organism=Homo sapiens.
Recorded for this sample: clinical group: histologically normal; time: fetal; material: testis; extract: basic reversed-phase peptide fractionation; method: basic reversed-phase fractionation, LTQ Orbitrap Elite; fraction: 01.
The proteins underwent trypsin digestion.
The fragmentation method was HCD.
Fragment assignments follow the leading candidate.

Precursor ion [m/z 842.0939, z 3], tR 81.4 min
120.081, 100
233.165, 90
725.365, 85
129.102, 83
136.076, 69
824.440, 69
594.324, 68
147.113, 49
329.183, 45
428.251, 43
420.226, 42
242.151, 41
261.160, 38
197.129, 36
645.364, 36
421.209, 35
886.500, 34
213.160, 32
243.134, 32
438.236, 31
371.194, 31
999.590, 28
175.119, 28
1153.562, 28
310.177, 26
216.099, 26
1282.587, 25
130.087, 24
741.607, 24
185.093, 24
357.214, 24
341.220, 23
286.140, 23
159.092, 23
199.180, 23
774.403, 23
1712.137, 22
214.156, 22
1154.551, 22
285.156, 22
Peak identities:
m/z 147.113: y1 +K
m/z 310.177: y2 +Y
m/z 438.236: y3 +Q
m/z 594.324: y5 +GV
m/z 725.365: y6 +M
m/z 824.440: y7 +V
m/z 1153.562: y10 +DDV
m/z 1282.587: y11 +E
m/z 261.160: b2 +FI
m/z 645.364: b6
m/z 886.500: b8 +LQ
m/z 999.590: b9 +L
m/z 129.102: y1-18
m/z 130.087: y1-17
m/z 420.226: y3-18
m/z 421.209: y3-17
m/z 233.165: a2
m/z 213.160: int VL
m/z 214.156: int LQ-28
m/z 242.151: int LQ
m/z 243.134: int IE
m/z 285.156: int GVQ
m/z 286.140: int EGV
m/z 341.220: int VLQ
m/z 120.081: F immonium
m/z 136.076: Y immonium
Candidate: FIEGVVLQLLEEDDVVMGVQYK via the M+1 peak
Estimated confidence: 90%
Modifications: none; Formula: C115H183N25O36S; Calculated mass: 2522.2978 Da; Residues the ladder does not order: F1-I2, E3-V6, L7-Q8, L10-E11, D13-V15, G18-V19